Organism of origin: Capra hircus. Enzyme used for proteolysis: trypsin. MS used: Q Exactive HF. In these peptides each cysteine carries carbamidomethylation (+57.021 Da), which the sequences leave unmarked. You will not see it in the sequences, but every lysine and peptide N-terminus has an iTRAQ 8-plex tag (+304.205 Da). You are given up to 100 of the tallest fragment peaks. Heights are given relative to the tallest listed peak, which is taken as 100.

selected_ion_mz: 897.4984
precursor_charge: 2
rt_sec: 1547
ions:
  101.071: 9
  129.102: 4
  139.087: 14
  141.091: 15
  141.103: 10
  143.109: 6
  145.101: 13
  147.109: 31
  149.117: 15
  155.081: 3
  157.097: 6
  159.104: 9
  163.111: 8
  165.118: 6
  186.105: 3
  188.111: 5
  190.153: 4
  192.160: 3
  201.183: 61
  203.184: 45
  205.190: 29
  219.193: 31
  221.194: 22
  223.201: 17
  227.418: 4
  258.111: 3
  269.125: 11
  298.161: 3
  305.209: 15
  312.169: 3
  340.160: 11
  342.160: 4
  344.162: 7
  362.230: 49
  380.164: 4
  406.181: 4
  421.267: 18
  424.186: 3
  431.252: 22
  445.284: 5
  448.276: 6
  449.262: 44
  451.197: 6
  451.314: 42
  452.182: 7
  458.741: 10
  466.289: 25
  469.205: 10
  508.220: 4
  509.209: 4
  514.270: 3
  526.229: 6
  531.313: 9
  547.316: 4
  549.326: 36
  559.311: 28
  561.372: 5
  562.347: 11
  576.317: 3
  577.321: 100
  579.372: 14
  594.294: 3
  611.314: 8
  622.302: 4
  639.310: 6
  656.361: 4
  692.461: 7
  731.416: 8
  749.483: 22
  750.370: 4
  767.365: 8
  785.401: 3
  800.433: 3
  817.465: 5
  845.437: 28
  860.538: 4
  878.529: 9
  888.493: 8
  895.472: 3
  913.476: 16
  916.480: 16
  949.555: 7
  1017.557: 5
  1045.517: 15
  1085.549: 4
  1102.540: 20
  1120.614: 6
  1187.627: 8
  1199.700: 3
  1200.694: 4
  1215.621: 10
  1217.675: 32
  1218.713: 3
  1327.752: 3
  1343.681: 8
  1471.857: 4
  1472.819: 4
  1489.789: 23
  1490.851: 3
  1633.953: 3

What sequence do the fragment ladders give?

Precursor at m/z 897.4984 and 2+, hence neutral mass 1792.982 Da.

The y ions, taken from the C-terminus, build up from water plus a proton (19.018):
y1 451.314: +432.296 = K(+304.21)
y2 579.372: +128.058 = Q
y3 692.461: +113.089 = L/I
y4 749.483: +57.022 = G
y5 878.529: +129.046 = E
y6 949.555: +71.026 = A
y8 1120.614: +171.059 = a gap that could be G + N
y9 1217.675: +97.061 = P
Between the last y ion and the whole peptide (MH+): 576.31 = unidentified residues

Series: b; read from: N-terminus; start: a proton (1.007):
b1 362.230: +361.223 = G with the terminal +304.21
b2 449.262: +87.032 = S
b3 577.321: +128.059 = Q
b(n) 845.437: +268.116 = a gap that could be H + M
b(n) 916.480: +71.043 = A
b(n) 1045.517: +129.037 = E
b(n) 1102.540: +57.023 = G
b(n) 1215.621: +113.081 = L/I
b(n) 1343.681: +128.060 = Q
Taking water and the last b ion from MH+ leaves 432.30 = K(+304.21)

That gives GSQP[gap 171.059]AEGLQK; these steps do not settle the rest. L stands for leucine or isoleucine, which have the same mass.

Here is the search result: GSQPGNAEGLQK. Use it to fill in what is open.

171.059 Da is GN, whose residues add up to 171.064.
The peptide's calculated mass is 1792.989 Da.

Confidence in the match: 99%
Marked peaks:
577.321 → b3
362.230 → b1
449.262 → b2
451.314 → y1
549.326 → a3
1217.675 → y9
845.437 → b6
559.311 → b3-18
431.252 → b2-18
749.483 → y4
1102.540 → b9
421.267 → a2
916.480 → b7
305.209 → whole tag
1045.517 → b8
579.372 → y2
562.347 → y2-17
269.125 → int(PGN)
340.160 → int(PGNA)
469.205 → int(PGNAE)
1215.621 → b10
878.529 → y5
101.071 → Imm-Q
1187.627 → a10
1343.681 → b11
888.493 → precursor-18^2
949.555 → y6
692.461 → y3
1120.614 → y8
656.361 → b4-18
155.081 → int(PG)